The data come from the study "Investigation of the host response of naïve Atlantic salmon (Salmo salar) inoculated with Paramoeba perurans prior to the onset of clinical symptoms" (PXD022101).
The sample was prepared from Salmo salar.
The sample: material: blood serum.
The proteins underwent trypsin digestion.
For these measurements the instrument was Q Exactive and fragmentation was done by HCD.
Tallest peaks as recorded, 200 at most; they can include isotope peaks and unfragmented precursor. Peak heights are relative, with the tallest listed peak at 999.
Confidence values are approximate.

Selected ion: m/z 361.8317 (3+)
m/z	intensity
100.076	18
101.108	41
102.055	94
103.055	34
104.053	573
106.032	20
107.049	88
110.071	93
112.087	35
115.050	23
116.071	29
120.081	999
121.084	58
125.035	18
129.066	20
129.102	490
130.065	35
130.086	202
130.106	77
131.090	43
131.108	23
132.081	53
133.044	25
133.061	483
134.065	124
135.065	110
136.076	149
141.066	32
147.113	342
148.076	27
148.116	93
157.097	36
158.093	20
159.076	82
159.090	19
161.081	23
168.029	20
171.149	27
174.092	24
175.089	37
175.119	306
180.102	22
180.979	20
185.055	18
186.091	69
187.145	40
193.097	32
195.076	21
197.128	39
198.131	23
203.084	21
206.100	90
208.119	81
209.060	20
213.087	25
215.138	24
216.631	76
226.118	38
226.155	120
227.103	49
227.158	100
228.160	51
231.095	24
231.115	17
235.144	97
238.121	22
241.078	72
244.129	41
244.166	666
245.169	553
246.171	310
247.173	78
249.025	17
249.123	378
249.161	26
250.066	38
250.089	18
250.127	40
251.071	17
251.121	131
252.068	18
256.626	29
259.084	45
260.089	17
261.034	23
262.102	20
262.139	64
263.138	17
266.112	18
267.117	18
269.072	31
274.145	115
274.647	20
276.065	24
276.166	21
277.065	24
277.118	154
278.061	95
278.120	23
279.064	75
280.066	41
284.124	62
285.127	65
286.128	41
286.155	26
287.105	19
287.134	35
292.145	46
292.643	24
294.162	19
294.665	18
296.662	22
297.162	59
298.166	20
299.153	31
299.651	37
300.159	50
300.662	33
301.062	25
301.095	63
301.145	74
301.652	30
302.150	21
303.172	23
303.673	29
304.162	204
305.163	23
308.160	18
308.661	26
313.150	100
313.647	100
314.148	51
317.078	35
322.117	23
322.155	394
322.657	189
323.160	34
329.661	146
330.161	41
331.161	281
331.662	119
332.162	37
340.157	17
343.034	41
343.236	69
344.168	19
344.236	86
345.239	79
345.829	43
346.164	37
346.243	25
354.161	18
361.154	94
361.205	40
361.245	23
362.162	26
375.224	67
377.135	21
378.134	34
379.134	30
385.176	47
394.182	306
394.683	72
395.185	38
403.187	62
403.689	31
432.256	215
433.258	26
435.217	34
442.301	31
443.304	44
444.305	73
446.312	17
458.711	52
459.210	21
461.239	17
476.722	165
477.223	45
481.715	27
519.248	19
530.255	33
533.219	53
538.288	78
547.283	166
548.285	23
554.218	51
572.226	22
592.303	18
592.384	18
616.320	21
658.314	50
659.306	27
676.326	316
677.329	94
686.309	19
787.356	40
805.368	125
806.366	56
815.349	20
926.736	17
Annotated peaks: 175.12 y1 +R, 304.16 y2 +E, 432.26 y3 +K, 216.63 y3^2+, 547.28 y4 +D, 274.15 y4^2+, 676.33 y5 +E, 805.37 y6 +E, 403.19 y6^2+, 476.72 y7^2+ +F, 158.09 y1-17, 208.12 y3-17^2+, 530.26 y4-17, 658.31 y5-18, 329.66 y5-18^2+, 787.36 y6-18, 394.18 y6-18^2+, 251.12 a2, 101.11 immonium K, 102.06 immonium E, 104.05 immonium M, 112.09 immonium R-17, 120.08 immonium F, 121.08 immonium F iso1, 274.65 y4^2+ iso1, 305.16 y2 iso1, 330.16 y5-18^2+ iso1, 394.68 y6-18^2+ iso1, 395.19 y6-18^2+ iso2, 403.69 y6^2+ iso1, 433.26 y3 iso1, 477.22 y7^2+ iso1, 548.29 y4 iso1, 677.33 y5 iso1, 806.37 y6 iso1
Putative peptide: MFEEDKER [almost certain, 99%]
Formula: C45H70N12O17S
Precursor mass error: +2.8 ppm
Matched intensity: 31%
Bond coverage: 7 of 7
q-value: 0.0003
Order not fixed by the main ion series: none